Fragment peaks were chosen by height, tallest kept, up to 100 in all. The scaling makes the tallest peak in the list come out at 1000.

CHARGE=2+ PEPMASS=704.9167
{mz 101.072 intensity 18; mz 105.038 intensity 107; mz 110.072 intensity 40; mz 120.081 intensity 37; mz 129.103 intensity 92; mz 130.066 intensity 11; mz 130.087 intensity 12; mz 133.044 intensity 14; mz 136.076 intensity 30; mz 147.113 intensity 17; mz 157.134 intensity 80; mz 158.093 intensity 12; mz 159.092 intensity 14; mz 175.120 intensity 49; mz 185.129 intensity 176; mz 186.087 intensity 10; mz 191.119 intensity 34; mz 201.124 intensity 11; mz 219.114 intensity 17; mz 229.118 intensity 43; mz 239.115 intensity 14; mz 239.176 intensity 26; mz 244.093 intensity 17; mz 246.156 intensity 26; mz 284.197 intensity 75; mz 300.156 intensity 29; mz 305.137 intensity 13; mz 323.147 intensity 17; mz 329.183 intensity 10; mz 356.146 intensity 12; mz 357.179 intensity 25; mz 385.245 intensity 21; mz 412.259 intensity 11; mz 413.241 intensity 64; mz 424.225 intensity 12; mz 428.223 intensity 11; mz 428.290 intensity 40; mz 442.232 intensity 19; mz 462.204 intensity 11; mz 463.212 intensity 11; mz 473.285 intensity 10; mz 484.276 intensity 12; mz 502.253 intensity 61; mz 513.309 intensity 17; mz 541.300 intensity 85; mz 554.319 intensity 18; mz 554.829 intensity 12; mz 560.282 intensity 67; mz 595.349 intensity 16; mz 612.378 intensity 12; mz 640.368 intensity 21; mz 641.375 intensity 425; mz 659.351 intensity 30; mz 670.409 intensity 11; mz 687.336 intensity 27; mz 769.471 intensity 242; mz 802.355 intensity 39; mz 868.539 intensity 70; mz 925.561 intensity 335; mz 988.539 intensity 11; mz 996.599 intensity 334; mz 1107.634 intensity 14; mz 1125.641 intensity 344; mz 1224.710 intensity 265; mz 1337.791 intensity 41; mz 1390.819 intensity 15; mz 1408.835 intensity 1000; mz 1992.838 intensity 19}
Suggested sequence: ALVEAGVKPAGLGAR
Chance of being right: 0.99
Not ruled out: none
PTMs: none; Molecular formula: C62H109N19O18; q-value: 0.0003
Peak assignments:
* 157.134 = a2
* 158.093 = y1-NH3
* 175.120 = y1
* 185.129 = b2
* 201.124 = int(VE-CO)
* 229.118 = int(VE)
* 246.156 = y2
* 284.197 = b3
* 300.156 = int(VEA)
* 357.179 = int(VEAG)
* 385.245 = a4
* 413.241 = b4
* 473.285 = y5
* 484.276 = b5
* 541.300 = b6
* 554.319 = y12-H2O(2+)
* 640.368 = b7
* 641.375 = y7
* 769.471 = y8
* 868.539 = y9
* 925.561 = y10
* 996.599 = y11
* 1107.634 = y12-H2O
* 1125.641 = y12
* 1224.710 = y13
* 1337.791 = y14
* 1408.835 = p

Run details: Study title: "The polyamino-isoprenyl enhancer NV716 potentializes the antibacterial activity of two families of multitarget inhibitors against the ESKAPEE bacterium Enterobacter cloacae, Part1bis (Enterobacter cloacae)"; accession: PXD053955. Organism of origin: Enterobacter cloacae. Sample details: strain: ATCC 23355; material: cell lysate; extract: streptavidin enrichment of click-labelled proteins. Digestion protease: trypsin. Acquisition instrument: Q Exactive Plus. Note that fragments of known charge are reported as if singly charged.